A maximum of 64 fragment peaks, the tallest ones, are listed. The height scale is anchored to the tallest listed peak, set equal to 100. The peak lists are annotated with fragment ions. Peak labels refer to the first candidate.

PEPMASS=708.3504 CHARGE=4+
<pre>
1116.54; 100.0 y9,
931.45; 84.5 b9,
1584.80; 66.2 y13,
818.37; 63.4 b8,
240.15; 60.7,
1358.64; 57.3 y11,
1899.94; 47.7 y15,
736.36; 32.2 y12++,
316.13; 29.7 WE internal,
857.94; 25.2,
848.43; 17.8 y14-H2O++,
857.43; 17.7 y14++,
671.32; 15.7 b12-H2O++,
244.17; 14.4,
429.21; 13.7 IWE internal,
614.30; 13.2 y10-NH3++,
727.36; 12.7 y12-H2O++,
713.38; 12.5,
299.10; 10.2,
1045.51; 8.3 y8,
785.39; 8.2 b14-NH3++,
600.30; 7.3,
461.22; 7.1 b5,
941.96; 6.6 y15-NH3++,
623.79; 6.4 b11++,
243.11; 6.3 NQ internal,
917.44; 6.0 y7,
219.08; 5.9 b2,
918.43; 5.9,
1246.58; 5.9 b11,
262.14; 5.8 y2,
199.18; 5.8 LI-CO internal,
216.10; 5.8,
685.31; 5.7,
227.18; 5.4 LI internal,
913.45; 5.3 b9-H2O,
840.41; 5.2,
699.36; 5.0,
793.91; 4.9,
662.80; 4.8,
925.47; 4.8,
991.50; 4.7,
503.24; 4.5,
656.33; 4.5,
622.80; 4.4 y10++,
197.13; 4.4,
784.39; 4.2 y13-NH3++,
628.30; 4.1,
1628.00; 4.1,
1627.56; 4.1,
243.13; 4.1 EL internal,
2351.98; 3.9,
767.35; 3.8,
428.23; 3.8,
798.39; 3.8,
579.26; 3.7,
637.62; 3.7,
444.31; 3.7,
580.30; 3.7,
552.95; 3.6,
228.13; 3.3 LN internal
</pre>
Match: SMGGKEDLIWELLNQAQEH[Carbamidomethyl]FGKDK (0.30) or SMGGKEDLIWELLNQAQE[Carbamidomethyl]HFGKDK (0.25) or SMGGKEDLIWELLNQAQEHFGK[Carbamidomethyl]DK (0.20)
The fragments leave the site open.
Precursor neutral mass: 2829.372 Da

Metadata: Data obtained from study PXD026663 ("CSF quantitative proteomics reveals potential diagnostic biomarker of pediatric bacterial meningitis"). Sample organism: Homo sapiens. Experimental condition: material: cerebrospinal fluid. Protein cleavage by trypsin. Run on Q Exactive. Where isotope peaks gave a fragment's charge, it was converted to its singly charged m/z.